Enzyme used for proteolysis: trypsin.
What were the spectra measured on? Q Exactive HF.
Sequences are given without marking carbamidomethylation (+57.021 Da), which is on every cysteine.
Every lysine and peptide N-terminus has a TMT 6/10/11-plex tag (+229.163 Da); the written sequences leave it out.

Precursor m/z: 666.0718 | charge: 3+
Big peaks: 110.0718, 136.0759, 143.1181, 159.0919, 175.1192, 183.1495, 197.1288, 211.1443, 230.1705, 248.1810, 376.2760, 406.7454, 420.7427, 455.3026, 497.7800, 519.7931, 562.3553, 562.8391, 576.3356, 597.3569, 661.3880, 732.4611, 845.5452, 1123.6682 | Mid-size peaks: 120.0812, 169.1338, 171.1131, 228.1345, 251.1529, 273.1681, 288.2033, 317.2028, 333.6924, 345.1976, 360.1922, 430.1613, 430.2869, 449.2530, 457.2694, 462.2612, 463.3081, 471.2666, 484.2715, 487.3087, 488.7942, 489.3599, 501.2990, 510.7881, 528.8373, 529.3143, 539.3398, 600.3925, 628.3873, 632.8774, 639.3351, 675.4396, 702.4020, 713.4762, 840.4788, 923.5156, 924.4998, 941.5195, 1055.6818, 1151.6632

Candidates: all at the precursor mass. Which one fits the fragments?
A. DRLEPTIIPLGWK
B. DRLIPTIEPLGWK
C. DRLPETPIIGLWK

The answer is DRLPETPIIGLWK, option C.

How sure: 99%
Peak annotations:
376.2760  y1
562.3553  y2
675.4396  y3
732.4611  y4
845.5452  y5
1055.6818  y7
345.1976  b1
501.2990  b2
251.1529  b2^2
840.4788  b5
420.7427  b5^2
941.5195  b6
471.2666  b6^2
519.7931  b7^2
1151.6632  b8
576.3356  b8^2
632.8774  b9^2
661.3880  b10^2
273.1681  y2-17^2
484.2715  b2-17
597.3569  b3-17
923.5156  b6-18
924.4998  b6-17
462.2612  b6-18^2
510.7881  b7-18^2
317.2028  a1
1123.6682  a8
143.1181  internal-IG-28
171.1131  internal-IG
183.1495  internal-LP-28
211.1443  internal-LP
159.0919  W immonium
230.1705  tag ion